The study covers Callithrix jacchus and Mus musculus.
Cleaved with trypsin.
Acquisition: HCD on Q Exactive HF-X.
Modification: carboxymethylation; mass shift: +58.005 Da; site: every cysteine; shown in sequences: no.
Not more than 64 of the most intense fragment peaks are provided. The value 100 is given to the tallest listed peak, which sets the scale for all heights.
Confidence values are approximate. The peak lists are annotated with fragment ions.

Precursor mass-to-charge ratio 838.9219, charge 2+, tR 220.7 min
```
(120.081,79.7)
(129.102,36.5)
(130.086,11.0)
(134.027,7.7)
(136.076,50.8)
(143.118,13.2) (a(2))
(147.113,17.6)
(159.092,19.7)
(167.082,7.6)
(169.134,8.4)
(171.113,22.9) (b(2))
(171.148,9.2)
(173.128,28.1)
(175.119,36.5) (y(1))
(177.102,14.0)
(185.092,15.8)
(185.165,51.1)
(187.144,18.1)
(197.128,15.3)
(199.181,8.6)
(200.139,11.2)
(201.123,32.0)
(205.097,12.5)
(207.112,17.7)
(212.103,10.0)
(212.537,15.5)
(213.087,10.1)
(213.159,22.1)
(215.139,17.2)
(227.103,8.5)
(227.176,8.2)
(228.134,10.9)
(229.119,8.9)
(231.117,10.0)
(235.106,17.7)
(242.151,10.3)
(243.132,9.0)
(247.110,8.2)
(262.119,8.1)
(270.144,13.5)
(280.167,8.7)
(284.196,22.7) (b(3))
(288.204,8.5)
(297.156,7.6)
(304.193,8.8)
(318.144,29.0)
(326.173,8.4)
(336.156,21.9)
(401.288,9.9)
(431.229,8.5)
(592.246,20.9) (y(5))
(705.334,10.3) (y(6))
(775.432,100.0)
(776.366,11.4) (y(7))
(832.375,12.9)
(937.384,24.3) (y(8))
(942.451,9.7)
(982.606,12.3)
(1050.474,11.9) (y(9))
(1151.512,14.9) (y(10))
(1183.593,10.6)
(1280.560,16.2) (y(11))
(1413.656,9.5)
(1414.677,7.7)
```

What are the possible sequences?
AVLIETLCALGAQCR [0.99]

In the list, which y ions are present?
y1, y5, y6, y7, y8, y9, y10 and y11.

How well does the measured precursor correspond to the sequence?
Taking 838.9209 as the calculated m/z, the error equals +1.1 ppm.

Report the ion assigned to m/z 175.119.
Assignment for m/z 175.119: y(1), i.e. the last residue (R), charge 1+.

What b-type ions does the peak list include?
b2 and b3.